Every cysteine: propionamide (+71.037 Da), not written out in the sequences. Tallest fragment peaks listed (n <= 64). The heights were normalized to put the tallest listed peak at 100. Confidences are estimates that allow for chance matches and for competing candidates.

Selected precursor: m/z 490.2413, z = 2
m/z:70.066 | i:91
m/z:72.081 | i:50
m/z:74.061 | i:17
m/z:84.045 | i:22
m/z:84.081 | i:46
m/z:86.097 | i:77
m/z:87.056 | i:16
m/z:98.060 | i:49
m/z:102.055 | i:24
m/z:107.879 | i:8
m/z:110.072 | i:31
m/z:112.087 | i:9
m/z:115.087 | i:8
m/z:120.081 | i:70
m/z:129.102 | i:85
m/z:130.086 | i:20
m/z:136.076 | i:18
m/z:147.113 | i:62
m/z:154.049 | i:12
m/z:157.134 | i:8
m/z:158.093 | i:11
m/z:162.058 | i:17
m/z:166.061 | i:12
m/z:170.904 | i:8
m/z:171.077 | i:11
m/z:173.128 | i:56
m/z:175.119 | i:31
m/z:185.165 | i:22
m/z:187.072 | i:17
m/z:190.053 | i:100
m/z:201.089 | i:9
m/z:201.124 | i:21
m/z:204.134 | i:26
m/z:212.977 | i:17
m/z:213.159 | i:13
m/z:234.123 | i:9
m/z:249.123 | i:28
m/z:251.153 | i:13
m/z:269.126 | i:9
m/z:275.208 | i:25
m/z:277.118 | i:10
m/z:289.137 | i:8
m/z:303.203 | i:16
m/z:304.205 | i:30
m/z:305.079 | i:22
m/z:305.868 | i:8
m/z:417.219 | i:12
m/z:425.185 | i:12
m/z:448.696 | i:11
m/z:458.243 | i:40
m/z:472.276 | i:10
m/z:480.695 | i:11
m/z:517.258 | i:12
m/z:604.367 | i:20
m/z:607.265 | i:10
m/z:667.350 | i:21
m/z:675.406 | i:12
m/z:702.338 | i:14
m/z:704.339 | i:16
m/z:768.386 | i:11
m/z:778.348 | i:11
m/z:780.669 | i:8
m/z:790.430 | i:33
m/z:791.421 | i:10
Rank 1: [Acetyl]-M[Oxidation]DASLEKK (confident, 99%)
PTMs: acetylation on the N-terminus and oxidation on M1
Elemental formula: C40H70N10O16S
Error: -1.2 ppm
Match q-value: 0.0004
Protein's organism: Bos taurus
Residues the ladder does not order: S4-E6
What each peak is:
  84.045 immonium E-H2O
  84.081 immonium K-NH3
  86.097 immonium L/I
  102.055 immonium E
  129.102 y1-H2O
  130.086 y1-NH3
  147.113 y1
  162.058 a1
  190.053 b1
  275.208 y2
  305.079 b2
  458.243 prec-CH4SO++
  604.367 y5
  675.406 y6
  790.430 y7

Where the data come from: The analysed material came from Bos taurus. Digestion was done with trypsin. These spectra were measured on Q Exactive HF.